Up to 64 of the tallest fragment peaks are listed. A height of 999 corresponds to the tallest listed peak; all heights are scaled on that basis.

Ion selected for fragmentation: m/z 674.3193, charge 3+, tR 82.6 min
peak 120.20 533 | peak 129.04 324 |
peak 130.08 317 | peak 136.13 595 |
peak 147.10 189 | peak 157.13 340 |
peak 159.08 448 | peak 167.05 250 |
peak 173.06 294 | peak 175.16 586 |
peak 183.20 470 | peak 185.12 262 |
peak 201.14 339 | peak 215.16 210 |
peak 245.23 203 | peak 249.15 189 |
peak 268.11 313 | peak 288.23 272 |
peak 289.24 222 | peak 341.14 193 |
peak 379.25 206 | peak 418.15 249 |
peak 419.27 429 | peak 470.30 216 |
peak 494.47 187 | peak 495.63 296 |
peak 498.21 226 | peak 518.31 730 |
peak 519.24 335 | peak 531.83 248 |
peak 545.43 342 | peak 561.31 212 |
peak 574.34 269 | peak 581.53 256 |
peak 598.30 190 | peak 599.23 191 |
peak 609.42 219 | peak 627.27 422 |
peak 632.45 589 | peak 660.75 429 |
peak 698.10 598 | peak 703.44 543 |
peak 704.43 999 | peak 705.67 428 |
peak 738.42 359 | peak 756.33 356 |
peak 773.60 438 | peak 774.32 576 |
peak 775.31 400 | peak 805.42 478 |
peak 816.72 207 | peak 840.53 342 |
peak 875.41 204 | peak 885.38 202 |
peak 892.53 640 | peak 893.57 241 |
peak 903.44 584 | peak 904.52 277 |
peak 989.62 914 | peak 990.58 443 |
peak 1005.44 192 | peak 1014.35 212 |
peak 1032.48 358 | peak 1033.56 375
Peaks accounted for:
- y1 +R, 175.16
- y2 +I, 288.23
- y3 +M, 419.27
- y4 +V, 518.31
- y5 +W, 704.43
- y6 +T, 805.42
- y7 +S, 892.53
- y8 +P, 989.62
- y8^2, 495.63
- y11^2 +EFE, 698.10
- b5, 627.27
- b6 +E, 756.33
- b7 +F, 903.44
- b8 +E, 1032.48
- y1-18, 157.13
- b7-18, 885.38
- y14^3 or a5, 599.23
- a7 or y7-17, 875.41
- immonium F, 120.20
- immonium W, 159.08
- y4 isotope, 519.24
- y7 isotope, 893.57
- b7 isotope, 904.52
- y8 isotope, 990.58
Ranked matches:
1. EPREDEFEPSTWVMIR (prob. 99%)
Modifications: none
Chemical formula: C89H133N23O29S
Calculated monoisotopic mass: 2019.9360 Da
Error: +0.0 ppm
Share of listed intensity explained: 47%
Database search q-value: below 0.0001
From protein: amidase (MSMEG_3505, A0QY21)
Protein positions: 342-357
Taxon: Mycolicibacterium smegmatis
Precursor neutral mass: 2019.936 Da
Residues whose order the peaks leave open: E1-D5

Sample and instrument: Sample origin: Mycolicibacterium smegmatis. Conditions of this sample: material: whole cells; medium: Middlebrook 7H9; time: mid-exponential phase (OD600 0.8); genotype: wild type. Proteolytic enzyme: trypsin. Mass spectrometer: Orbitrap Fusion. Fragment masses are of low resolution, good to about 0.5 m/z.